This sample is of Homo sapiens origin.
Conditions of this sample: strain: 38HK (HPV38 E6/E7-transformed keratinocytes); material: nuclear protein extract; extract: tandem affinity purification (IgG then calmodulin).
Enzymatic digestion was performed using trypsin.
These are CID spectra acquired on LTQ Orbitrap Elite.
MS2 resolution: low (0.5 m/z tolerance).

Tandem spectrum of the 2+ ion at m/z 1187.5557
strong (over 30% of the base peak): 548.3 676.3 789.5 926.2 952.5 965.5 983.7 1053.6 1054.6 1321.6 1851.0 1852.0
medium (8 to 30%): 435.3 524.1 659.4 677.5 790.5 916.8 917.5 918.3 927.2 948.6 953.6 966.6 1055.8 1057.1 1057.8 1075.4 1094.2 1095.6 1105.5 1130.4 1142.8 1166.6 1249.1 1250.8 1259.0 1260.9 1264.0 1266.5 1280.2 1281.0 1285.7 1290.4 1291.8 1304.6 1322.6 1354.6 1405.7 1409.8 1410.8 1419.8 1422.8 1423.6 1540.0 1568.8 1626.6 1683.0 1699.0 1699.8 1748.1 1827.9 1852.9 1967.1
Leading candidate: [Carbamidomethyl]-GFFDPNTEENLTYLQLMER, 0.85
Formula: C105H156N26O35S
Calculated monoisotopic mass: 2373.0947 Da
Cleavages seen: 11 of 18
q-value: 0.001
Neutral mass: 2373.097 Da
Identified fragments:
y3	435.3
y4	548.3
y5	676.3
y6	789.5
y7	952.5
y8	1053.6
y9	1166.6
y11	1409.8
y15	1851.0
y15++	926.2
y16++	983.7
y17++	1057.1
b4	524.1
b8	965.5
b11	1321.6
b12	1422.8
y5-NH3	659.4
b11-NH3	1304.6
y5 isotope	677.5
y6 isotope	790.5
y7 isotope	953.6
b8 isotope	966.6
y8 isotope	1054.6
b11 isotope	1322.6
y11 isotope	1410.8
b12 isotope	1423.6
y15 isotope	1852.0